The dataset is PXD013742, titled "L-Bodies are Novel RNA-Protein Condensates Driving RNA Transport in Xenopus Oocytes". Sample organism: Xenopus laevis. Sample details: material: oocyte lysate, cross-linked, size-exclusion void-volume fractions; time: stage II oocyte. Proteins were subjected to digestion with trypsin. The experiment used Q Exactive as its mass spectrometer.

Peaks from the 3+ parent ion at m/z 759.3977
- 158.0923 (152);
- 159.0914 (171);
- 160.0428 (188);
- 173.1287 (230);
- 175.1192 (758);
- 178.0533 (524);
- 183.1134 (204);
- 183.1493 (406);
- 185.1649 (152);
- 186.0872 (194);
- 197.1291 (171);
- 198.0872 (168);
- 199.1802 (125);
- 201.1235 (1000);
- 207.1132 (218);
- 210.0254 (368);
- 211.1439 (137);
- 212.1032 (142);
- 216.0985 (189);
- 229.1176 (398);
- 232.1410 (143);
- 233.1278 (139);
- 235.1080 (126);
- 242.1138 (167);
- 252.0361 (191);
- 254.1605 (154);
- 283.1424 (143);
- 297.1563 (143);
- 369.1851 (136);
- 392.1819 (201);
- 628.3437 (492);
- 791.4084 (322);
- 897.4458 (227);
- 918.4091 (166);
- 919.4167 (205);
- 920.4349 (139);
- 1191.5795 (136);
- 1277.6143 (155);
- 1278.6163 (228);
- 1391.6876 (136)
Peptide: SGPIKPERPLEAVYSGFSWR - low, 60%
Precursor neutral mass: 2275.171 Da
Ions assigned: 158.0923 [y1-NH3+]; 159.0914 [imm(W)]; 175.1192 [y1+]; 242.1138 [b3+]; 897.4458 [y15++]